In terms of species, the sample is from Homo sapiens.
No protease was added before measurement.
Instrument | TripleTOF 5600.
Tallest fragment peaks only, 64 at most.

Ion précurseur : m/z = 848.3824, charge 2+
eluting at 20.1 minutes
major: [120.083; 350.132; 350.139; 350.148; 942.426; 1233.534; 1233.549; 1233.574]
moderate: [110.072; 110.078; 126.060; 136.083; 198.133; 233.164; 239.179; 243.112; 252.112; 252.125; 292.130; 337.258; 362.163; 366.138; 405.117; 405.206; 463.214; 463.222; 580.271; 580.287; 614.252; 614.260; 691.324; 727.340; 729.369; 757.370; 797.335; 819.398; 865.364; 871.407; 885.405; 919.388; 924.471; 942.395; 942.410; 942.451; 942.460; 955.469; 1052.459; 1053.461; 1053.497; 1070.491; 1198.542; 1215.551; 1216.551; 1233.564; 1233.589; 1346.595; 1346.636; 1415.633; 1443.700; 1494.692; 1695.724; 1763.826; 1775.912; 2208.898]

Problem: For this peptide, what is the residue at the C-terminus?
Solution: Aspartate, written D.

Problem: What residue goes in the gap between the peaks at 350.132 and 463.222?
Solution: Between the peaks lies a gap of 113.090, matching leucine or isoleucine (L/I), for which the residue mass is 113.084.

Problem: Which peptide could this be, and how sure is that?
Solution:
1) SDFIYQGASLHNQTD (prob. 0.99)

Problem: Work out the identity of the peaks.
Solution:
  614.252 y5
  727.340 y6
  885.405 y8
  942.426 y9
  1070.491 y10
  1233.549 y11
  1346.636 y12
  350.132 b3
  463.222 b4
  797.335 y7-17
  1053.461 y10-17
  1215.551 y11-18
  865.364 b8-17
  110.072 imm. H
  120.083 imm. F

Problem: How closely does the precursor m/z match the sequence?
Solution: The calculated m/z equals 848.3841; accordingly, the error equals -2.0 ppm.

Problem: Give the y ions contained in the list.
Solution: y5, y6, y8, y9, y10, y11 and y12.

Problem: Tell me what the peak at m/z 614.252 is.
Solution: m/z 614.252 is identified as y5, representing the last 5 residues (HNQTD), charge 1+.

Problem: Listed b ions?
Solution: b3 and b4.